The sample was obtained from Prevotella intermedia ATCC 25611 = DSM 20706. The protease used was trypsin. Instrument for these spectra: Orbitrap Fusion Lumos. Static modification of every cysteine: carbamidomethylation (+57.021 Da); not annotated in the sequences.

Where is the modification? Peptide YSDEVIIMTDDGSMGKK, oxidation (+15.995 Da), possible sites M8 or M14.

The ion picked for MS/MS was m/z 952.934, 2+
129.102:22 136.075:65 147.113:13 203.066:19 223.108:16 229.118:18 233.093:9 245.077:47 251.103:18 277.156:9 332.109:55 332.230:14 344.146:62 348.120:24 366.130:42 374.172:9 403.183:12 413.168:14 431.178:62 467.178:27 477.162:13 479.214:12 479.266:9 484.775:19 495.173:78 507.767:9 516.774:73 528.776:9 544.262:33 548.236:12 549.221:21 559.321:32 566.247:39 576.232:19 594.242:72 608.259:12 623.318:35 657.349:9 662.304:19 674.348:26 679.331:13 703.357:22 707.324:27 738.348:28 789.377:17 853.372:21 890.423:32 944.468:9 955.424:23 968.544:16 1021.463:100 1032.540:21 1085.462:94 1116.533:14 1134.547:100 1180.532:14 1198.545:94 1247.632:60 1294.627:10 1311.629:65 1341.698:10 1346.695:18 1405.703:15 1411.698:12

Site assignment: M14 (YSDEVIIMTDDGSM(ox)GKK). When tested against y6 at 623.318, y7 at 738.348 and y8 at 853.372, the placement at M14 holds and the placement at M8 does not.

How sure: firm, 99%
Assignments: 129.102 is y1-18; 136.075 is Y immonium; 147.113 is y1; 203.066 is SD internal; 223.108 is a2; 229.118 is EV internal; 233.093 is b2-18; 245.077 is DE internal; 251.103 is b2; 332.109 is SDE internal; 332.230 is y3; 344.146 is DEV internal; 348.120 is b3-18; 366.130 is b3; 431.178 is SDEV internal; 467.178 is a4; 477.162 is b4-18; 479.266 is y4; 495.173 is b4; 559.321 is y6-64; 566.247 is a5; 576.232 is b5-18; 594.242 is b5; 623.318 is y6; 674.348 is y7-64; 679.331 is a6; 707.324 is b6; 738.348 is y7; 789.377 is y8-64; 853.372 is y8; 890.423 is y9-64; 1021.463 is y10-64; 1085.462 is y10; 1134.547 is y11-64; 1180.532 is y11-18; 1198.545 is y11; 1247.632 is y12-64; 1311.629 is y12; 1346.695 is y13-64